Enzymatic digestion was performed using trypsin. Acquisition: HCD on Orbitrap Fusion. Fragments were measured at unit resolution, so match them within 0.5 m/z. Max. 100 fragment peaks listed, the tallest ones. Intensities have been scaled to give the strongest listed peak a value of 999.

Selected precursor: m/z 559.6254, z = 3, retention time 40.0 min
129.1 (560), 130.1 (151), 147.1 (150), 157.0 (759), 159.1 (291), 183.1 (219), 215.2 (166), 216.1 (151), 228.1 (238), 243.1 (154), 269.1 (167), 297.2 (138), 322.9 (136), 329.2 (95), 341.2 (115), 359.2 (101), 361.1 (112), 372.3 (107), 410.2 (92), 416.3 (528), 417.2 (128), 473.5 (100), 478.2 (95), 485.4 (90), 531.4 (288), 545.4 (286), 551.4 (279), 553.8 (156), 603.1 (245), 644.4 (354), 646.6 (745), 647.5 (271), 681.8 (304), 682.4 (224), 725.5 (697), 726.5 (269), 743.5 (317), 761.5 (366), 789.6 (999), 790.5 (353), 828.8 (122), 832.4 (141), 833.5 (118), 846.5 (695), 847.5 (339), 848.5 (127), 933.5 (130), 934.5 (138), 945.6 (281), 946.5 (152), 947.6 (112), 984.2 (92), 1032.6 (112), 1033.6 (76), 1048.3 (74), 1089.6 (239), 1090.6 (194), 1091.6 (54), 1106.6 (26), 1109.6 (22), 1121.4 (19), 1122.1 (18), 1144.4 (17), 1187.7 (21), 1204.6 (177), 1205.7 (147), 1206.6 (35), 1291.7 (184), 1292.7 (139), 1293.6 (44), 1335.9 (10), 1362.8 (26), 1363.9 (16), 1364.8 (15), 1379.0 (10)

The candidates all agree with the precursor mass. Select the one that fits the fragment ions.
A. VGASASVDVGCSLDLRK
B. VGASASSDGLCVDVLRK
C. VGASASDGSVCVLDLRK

Answer: C

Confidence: 0.99
Labelled peaks: 789.6: y_16++, 157.0: b_2, 646.6: y_12++, 725.5: y_14++, 846.5: y_7, 129.1: a_2 or y_1-H2O, 416.3: y_3, 644.4: y_5, 847.5: y_7 13C, 743.5: y_6, 681.8: y_13++, 531.4: y_4, 545.4: y_10++, 945.6: y_8, 603.1: y_11++, 1089.6: y_10, 228.1: b_3, 1090.6: y_10 13C, 1291.7: y_12, 1204.6: y_11, 553.8: precursor-H2O+++, 946.5: y_8 13C, 147.1: y_1, 1205.7: y_11 13C, 1292.7: y_12 13C, 934.5: b_11, 297.2: b_4-H2O, 417.2: y_3 13C, 1032.6: y_9, 372.3: y_6++, 473.5: y_8++, 1362.8: y_13, 1187.7: y_11-NH3, 1363.9: y_13 13C